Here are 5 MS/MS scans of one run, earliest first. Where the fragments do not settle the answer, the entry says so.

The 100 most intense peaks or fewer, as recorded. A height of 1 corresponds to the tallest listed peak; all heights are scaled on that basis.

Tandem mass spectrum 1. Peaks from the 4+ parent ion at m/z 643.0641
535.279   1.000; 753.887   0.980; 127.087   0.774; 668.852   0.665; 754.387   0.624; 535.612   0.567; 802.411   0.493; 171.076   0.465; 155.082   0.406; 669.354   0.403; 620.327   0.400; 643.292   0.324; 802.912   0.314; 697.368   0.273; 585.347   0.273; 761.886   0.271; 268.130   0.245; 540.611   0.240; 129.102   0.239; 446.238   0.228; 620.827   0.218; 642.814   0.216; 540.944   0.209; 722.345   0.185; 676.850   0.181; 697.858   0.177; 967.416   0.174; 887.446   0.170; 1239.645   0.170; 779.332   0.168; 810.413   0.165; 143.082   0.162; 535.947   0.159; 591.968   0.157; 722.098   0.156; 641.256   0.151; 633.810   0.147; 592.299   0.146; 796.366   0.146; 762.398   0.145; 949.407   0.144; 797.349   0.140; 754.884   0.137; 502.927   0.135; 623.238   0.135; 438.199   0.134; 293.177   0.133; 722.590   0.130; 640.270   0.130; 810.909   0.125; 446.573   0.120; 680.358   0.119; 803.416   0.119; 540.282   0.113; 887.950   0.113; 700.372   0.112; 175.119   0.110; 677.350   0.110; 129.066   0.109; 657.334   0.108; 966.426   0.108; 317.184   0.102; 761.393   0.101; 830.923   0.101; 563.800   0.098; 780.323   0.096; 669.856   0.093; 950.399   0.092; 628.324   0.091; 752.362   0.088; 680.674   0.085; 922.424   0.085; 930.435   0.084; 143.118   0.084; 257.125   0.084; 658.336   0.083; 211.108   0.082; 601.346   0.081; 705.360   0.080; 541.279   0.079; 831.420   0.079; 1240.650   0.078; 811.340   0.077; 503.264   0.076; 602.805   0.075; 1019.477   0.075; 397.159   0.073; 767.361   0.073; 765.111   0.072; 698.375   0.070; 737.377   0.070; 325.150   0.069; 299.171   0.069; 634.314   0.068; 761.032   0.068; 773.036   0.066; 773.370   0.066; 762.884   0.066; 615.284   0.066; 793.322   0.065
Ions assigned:
mz,ion
127.087,int. GP-28
129.066,int. GA
129.102,a2
143.082,int. P[Oxidation]G-28
155.082,int. GP
171.076,int. P[Oxidation]G
175.119,y1
211.108,int. PP[Oxidation]
268.130,int. GPP[Oxidation]
293.177,y6^2
325.150,int. GPP[Oxidation]G
438.199,int. P[Oxidation]GPP[Oxidation]G
446.238,y14^3
446.573,y14^3+i
502.927,y16^3
503.264,y16^3+i
535.279,y17^3
535.612,y17^3+i
535.947,y17^3+2i
563.800,y12^2
585.347,y6
591.968,y19^3
592.299,y19^3+i
620.327,y13^2
620.827,y13^2+i
668.852,y14^2
669.354,y14^2+i
669.856,y14^2+2i
697.368,y15^2
700.372,y7
753.887,y16^2
754.387,y16^2+i
754.884,y16^2+2i
779.332,b9-17
796.366,b9
802.411,y17^2
802.912,y17^2+i
803.416,y17^2+2i
830.923,y18^2
831.420,y18^2+i
887.446,y19^2
887.950,y19^2+i
949.407,b11-17
966.426,b11
1239.645,y13
1240.650,y13+i
Proposed peptide: VGPP[Oxidation]GSNGNP[Oxidation]GPP[Oxidation]GPP[Oxidation]GPSGKDGPKGAR
Confidence: 0.60
Runners-up: anything else (0.40)
Measured neutral mass: 2568.227 Da

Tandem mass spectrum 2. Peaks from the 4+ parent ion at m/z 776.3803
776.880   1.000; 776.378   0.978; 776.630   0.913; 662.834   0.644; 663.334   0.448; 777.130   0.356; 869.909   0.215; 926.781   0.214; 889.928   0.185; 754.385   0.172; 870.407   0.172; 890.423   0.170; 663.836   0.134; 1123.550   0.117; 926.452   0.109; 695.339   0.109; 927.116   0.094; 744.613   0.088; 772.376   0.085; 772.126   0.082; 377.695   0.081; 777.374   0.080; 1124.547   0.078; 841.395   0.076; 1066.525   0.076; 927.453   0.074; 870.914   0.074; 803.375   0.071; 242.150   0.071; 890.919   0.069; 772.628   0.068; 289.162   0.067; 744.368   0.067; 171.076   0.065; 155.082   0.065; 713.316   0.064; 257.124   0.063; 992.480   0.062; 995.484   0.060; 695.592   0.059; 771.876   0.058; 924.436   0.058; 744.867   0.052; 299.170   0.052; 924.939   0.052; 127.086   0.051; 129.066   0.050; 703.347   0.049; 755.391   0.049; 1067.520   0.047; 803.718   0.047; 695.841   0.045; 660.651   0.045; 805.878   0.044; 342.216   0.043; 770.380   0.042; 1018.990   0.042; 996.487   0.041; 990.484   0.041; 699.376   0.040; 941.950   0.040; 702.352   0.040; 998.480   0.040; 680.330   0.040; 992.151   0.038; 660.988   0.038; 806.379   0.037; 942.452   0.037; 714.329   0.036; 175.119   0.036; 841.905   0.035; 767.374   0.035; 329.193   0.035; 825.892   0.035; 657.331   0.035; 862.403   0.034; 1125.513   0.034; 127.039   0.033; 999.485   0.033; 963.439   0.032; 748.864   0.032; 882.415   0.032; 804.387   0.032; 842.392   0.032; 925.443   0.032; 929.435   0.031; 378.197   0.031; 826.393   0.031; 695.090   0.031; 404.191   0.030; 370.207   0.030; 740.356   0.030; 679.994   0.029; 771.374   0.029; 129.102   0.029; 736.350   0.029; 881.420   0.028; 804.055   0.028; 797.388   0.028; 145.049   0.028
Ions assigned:
mz,ion
127.086,int. GP-28
129.066,b2
155.082,int. GP
171.076,int. P[Oxidation]G
175.119,y1
242.150,int. P[Oxidation]K
299.170,int. GP[Oxidation]K
370.207,int. AGP[Oxidation]K
404.191,b9-18^2
660.651,y20^3
660.988,y20^3+i
662.834,y13^2
663.334,y13^2+i
663.836,y13^2+2i
699.376,y7
702.352,b23^3
703.347,y22^3
740.356,y15-17^2
744.368,y31^4
744.613,y31^4+i
744.867,y31^4+2i
748.864,y15^2
771.876,precursor-18^4
772.126,precursor-17^4
772.376,precursor-17^4+i
772.628,precursor-17^4+2i
776.378,precursor^4
776.630,precursor^4+i
776.880,precursor^4+2i
777.130,precursor^4+3i
805.878,y16^2
806.379,y16^2+i
841.395,y17^2
869.909,y18^2
870.407,y18^2+i
870.914,y18^2+2i
881.420,b20-17^2
882.415,b10
889.928,b20^2
890.423,b20^2+i
890.919,b20^2+2i
990.484,y20^2
992.151,y31^3
992.480,y31^3+i
995.484,b11
996.487,b11+i
998.480,y10
999.485,y10+i
1018.990,y21^2
1066.525,b12
1067.520,b12+i
1123.550,b13
1124.547,b13+i
Proposed peptide: GAP[Oxidation]GERGPSGLAGP[Oxidation]KGANGDP[Oxidation]GRP[Oxidation]GEP[Oxidation]GLP[Oxidation]GAR
Confidence: 0.35
Runners-up: anything else (0.65)
Measured neutral mass: 3101.492 Da

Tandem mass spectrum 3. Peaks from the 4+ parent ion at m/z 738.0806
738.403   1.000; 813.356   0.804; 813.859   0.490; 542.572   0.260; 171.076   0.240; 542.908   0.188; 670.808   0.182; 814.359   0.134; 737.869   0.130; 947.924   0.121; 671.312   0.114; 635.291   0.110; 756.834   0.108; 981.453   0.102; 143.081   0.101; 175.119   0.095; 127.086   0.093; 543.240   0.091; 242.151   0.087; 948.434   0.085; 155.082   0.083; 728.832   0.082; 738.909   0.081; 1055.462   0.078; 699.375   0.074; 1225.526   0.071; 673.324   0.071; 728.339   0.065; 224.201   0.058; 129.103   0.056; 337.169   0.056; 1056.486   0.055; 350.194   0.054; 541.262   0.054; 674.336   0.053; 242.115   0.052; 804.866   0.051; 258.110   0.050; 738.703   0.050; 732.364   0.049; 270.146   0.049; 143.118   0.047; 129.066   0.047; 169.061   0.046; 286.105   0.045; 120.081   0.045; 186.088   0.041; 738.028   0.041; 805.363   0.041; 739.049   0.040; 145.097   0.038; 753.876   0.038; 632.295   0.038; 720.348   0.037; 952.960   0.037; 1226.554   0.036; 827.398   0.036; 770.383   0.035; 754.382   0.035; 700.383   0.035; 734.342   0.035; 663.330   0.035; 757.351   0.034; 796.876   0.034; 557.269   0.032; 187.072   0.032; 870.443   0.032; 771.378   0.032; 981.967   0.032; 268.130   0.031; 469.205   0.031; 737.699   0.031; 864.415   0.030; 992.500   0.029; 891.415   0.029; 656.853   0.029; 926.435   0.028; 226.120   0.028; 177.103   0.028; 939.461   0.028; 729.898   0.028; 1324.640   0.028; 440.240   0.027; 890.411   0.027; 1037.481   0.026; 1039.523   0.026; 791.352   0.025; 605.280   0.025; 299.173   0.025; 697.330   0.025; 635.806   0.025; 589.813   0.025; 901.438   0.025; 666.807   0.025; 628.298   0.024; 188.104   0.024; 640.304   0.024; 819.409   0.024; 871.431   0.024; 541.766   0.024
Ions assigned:
mz,ion
129.066,b2
175.119,y1
226.120,int. AGP
242.115,int. GPS
258.110,b3
270.146,int. P[Oxidation]GV
286.105,int. P[Oxidation]GD
440.240,y4
541.262,y10^2
541.766,y10^2+i
542.572,y16^3
542.908,y16^3+i
543.240,y16^3+2i
628.298,b7
632.295,y19^3
635.291,y12^2
670.808,y13^2
671.312,y13^2+i
756.834,y15^2
813.356,y16^2
813.859,y16^2+i
814.359,y16^2+2i
891.415,y18^2
926.435,b11
947.924,y19^2
948.434,y19^2+i
1055.462,b12
1225.526,b14
Proposed peptide: AGELGEAGPSGEP[Oxidation]GVP[Oxidation]GDAGMP[Oxidation]GERGEAGHR
Confidence: 0.75
Runners-up: anything else (0.25)
Measured neutral mass: 2948.293 Da

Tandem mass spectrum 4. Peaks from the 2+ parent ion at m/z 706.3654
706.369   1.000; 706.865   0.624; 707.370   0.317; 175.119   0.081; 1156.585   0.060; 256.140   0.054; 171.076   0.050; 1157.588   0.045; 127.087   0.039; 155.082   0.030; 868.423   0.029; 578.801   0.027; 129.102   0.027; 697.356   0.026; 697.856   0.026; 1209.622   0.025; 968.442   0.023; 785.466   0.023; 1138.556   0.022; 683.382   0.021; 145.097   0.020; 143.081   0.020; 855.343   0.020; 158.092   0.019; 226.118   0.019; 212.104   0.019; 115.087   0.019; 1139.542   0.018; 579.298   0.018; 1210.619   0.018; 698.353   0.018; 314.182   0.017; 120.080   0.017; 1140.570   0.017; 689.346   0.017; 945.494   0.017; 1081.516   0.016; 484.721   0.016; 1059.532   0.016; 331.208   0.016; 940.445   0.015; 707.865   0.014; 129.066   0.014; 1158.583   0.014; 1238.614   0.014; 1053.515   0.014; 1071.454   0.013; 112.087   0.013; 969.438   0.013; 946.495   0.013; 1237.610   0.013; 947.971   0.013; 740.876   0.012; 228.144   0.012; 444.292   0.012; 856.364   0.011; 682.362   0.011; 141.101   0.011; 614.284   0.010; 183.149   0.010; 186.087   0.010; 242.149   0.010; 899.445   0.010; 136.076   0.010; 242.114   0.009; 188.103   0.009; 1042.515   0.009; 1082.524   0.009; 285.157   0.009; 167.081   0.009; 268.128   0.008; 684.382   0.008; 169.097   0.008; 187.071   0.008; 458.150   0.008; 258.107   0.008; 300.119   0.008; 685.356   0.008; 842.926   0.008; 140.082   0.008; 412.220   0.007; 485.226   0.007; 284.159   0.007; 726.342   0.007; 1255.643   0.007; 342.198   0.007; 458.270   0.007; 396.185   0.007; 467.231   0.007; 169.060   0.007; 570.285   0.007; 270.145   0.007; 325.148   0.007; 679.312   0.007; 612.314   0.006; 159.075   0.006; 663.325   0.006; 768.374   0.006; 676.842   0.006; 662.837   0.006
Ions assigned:
mz,ion
112.087,immonium R-17
158.092,y1-17
175.119,y1
228.144,a2
256.140,b2
285.157,int. GNL
314.182,y3-17
331.208,y3
444.292,y4
467.231,b4
484.721,b9^2
485.226,b9^2+i
570.285,y11-17^2
578.801,y11^2
579.298,y11^2+i
697.356,precursor-18^2
697.856,precursor-18^2+i
698.353,precursor-18^2+2i
785.466,y8
855.343,b8
940.445,a9
945.494,y9
946.495,y9+i
968.442,b9
969.438,b9+i
1042.515,y10-17
1059.532,y10
1081.516,b10
1082.524,b10+i
1156.585,y11
1157.588,y11+i
1158.583,y11+2i
1237.610,b12
1238.614,b12+i
Proposed peptide: [Formyl]-ARPNC[Carbamidomethyl]GGNLLGVR
Confidence: 0.75
Runners-up: anything else (0.25)
Measured neutral mass: 1410.716 Da

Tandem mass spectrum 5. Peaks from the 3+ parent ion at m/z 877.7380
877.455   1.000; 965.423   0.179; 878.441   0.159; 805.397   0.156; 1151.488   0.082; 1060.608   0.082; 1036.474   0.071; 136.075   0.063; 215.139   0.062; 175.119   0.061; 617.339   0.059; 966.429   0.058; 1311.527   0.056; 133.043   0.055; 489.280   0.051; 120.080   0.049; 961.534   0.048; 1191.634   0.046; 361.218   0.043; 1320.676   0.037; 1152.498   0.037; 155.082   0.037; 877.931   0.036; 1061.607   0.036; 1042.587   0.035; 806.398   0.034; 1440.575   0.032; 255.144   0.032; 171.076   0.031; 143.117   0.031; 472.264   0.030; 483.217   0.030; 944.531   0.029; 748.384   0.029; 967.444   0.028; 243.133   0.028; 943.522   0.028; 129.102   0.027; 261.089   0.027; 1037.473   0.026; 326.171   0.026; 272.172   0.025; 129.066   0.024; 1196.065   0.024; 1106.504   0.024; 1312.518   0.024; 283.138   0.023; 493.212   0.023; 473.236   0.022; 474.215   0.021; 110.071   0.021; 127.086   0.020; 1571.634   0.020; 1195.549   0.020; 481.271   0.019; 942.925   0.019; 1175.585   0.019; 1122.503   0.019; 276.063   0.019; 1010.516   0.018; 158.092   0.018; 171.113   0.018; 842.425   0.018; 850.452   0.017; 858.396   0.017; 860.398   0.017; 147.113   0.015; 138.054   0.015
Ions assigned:
mz,ion
120.080,immonium F
133.043,immonium C(cam)
158.092,y1-17
175.119,y1
215.139,a2
243.133,b2
261.089,int. ME
276.063,int. C[Carbamidomethyl]D
326.171,b3-18
361.218,y3
472.264,b8-18^2
473.236,b4-18
474.215,y8-18^2
481.271,b8^2
483.217,y8^2
489.280,y4
617.339,y5
748.384,y6
805.397,y7
806.398,y7+i
943.522,b8-18
944.531,b8-18+i
961.534,b8
965.423,y8
966.429,y8+i
1036.474,y9
1037.473,y9+i
1042.587,b9-18
1060.608,b9
1061.607,b9+i
1151.488,y10
1152.498,y10+i
1191.634,b10
1311.527,y11
1320.676,b11
1440.575,y12
1571.634,y13
Proposed peptide: EITFLK[Methyl]NTVMEC[Carbamidomethyl]DAC[Carbamidomethyl]GMQQSVR
Confidence: 0.85
Runners-up: anything else (0.15)
Modified residues: methylation on K6, carbamidomethylation on C12 and carbamidomethylation on C15
Calculated mass: 2630.1961 Da
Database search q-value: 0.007
Source protein: Cartilage oligomeric matrix protein (COMP, P49747)
Measured neutral mass: 2630.192 Da

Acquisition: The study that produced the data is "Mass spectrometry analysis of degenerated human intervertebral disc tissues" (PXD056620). Species sampled: Homo sapiens. Recorded for this sample: material: intervertebral disc; clinical group: degenerative disc disease. Digest: trypsin. Instrument and fragmentation method: Q Exactive HF, HCD.